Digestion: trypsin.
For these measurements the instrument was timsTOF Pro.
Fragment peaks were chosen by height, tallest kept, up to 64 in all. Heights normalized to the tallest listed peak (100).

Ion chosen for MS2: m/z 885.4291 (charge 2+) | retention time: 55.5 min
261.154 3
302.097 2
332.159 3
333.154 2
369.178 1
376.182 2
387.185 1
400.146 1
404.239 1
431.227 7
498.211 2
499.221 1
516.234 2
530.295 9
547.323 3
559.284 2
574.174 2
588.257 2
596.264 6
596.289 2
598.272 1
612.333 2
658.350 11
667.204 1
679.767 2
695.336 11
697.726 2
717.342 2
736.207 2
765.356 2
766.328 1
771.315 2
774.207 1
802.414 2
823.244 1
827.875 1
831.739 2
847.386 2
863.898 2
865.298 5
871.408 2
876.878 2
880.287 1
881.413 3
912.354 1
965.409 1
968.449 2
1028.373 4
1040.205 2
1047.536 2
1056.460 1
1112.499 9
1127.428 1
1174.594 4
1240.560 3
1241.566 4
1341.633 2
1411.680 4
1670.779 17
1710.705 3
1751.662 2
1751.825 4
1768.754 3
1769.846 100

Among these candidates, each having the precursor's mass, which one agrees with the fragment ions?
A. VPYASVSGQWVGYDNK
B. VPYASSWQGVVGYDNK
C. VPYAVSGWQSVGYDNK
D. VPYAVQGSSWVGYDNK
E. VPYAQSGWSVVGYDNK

Answer D: VPYAVQGSSWVGYDNK.

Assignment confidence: 99%
Ion assignments: 1769.846 (parent) | 1670.779 (y15) | 658.350 (b6) | 695.336 (y6) | 1112.499 (y10) | 530.295 (b5) | 431.227 (b4) | 596.264 (y5) | 1241.566 (y11 isotope) | 1174.594 (b11) | 881.413 (y7) | 1240.560 (y11) | 261.154 (y2) | 332.159 (int PYA) | 802.414 (b8) | 376.182 (y3) | 559.284 (int PYAVQ) | 968.449 (y8)